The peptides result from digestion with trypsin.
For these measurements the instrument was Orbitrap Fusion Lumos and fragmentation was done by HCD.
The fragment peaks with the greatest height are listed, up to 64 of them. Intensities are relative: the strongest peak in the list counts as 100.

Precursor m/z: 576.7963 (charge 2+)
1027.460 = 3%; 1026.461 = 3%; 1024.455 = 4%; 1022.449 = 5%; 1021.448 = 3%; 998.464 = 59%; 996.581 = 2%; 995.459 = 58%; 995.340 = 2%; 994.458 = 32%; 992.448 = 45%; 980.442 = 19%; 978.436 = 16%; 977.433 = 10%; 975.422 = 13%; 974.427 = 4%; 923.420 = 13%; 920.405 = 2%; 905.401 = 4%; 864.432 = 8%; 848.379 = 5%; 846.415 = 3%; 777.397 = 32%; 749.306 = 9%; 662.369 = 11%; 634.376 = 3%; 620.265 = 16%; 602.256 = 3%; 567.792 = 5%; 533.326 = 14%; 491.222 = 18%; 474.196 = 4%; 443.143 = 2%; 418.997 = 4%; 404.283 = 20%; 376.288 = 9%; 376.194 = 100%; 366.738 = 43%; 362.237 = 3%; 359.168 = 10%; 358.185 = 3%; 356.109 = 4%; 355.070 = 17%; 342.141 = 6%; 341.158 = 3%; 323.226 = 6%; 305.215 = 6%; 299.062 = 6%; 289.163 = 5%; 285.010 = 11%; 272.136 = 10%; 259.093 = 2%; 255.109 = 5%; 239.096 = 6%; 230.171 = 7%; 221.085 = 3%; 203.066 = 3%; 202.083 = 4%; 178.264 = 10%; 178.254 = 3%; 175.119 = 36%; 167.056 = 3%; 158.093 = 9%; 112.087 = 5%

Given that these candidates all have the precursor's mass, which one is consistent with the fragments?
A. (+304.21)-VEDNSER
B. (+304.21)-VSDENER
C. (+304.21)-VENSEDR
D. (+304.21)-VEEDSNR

(+304.21)-VEEDSNR, labeled D. Matching b and y ions: 5 for A, 3 for B, 5 for C and 11 for D.

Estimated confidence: 99%
Assignments: 112.087 -> imm(R-NH3), 158.093 -> y1-NH3, 175.119 -> y1, 202.083 -> int SN, 203.066 -> int DS, 259.093 -> int EE, 272.136 -> y2-NH3, 289.163 -> y2, 305.215 -> intact tag, 358.185 -> y3-H2O, 359.168 -> y3-NH3, 376.194 -> y3, 376.288 -> a1, 404.283 -> b1, 474.196 -> y4-NH3, 491.222 -> y4, 533.326 -> b2, 567.792 -> prec-H2O²⁺, 602.256 -> y5-H2O, 620.265 -> y5, 634.376 -> a3, 662.369 -> b3, 749.306 -> y6, 777.397 -> b4, 846.415 -> b5-H2O, 864.432 -> b5